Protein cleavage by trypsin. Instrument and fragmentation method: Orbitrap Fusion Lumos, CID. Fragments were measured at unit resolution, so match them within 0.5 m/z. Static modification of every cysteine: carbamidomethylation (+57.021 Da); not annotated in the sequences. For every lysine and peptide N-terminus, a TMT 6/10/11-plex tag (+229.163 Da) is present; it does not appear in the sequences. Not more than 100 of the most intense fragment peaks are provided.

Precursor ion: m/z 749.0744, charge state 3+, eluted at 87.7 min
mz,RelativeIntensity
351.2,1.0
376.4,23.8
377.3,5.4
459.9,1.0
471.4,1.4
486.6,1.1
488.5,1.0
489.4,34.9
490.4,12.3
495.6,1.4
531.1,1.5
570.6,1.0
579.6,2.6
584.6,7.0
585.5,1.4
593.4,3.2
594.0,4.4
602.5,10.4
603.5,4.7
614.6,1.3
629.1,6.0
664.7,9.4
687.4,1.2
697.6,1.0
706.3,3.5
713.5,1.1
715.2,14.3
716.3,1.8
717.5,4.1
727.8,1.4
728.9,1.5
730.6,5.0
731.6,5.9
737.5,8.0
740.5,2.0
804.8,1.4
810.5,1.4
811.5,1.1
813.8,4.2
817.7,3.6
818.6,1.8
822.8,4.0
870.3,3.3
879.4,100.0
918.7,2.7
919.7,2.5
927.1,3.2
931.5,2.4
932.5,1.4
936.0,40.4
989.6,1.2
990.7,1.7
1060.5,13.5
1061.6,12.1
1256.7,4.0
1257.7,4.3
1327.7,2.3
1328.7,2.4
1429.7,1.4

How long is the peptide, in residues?
16 amino acid residues.

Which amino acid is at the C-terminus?
Lysine, K.

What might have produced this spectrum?
SQQNDEEPVATSQLLK, very strong, 99%

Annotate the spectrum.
[(376.4, "y1"), (377.3, "y1 isotope"), (489.4, "y2"), (490.4, "y2 isotope"), (579.6, "b8²⁺"), (593.4, "y9²⁺"), (602.5, "y3"), (603.5, "y3 isotope"), (629.1, "b9²⁺"), (664.7, "b10²⁺"), (715.2, "b11²⁺"), (730.6, "y4"), (817.7, "y5"), (818.6, "y5 isotope"), (879.4, "b14²⁺"), (918.7, "y6"), (931.5, "b6"), (932.5, "b6 isotope"), (1060.5, "b7"), (1256.7, "b9"), (1327.7, "b10")]

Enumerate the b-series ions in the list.
b6, b7, b8, b9, b10, b11 and b14.